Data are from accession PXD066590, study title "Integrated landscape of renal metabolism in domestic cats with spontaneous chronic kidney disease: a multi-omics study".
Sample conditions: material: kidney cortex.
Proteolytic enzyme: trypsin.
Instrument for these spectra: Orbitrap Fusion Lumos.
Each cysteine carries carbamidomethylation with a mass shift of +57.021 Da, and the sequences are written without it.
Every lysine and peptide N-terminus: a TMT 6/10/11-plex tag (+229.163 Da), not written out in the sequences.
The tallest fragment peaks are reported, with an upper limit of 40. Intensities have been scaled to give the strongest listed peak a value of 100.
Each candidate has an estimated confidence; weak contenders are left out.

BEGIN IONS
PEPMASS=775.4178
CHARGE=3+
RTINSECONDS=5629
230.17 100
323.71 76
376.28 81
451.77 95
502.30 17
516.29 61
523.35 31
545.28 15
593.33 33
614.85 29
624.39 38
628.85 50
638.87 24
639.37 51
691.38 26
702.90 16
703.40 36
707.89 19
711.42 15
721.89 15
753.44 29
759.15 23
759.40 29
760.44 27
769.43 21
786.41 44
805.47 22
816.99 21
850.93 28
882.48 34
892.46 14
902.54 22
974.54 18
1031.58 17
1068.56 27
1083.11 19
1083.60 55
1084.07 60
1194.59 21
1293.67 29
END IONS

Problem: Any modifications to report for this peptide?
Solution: Negative.

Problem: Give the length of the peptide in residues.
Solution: 14 residues long.

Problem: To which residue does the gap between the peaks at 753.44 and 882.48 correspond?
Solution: The match is glutamate (E): gap 129.04, residue mass 129.04.

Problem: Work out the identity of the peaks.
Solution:
y1: 376.28
y2: 523.35
y3: 624.39
y4: 753.44
y5: 882.48
y6: 1068.56
y9: 1293.67
b4: 902.54
b4²⁺: 451.77
b5: 1031.58
b5²⁺: 516.29
b7²⁺: 593.33
b8²⁺: 628.85
b9²⁺: 721.89
b10²⁺: 786.41
b11²⁺: 850.93
b12-H2O²⁺: 892.46
intact tag: 230.17

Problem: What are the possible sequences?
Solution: AEKDEPGAWEETFK
Chance of being right: 0.99

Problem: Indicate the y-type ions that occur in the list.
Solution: y1, y2, y3, y4, y5, y6 and y9.

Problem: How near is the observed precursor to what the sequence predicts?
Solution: The computed m/z is 775.4174; the error is therefore +0.5 ppm.

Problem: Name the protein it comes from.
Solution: Glucosidase II alpha subunit (GANAB, A0ABI8ARR4), residues 218 to 231.

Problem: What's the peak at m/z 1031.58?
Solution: What appears at m/z 1031.58 is b5, namely the first 5 residues (AEKDE), charge 1+.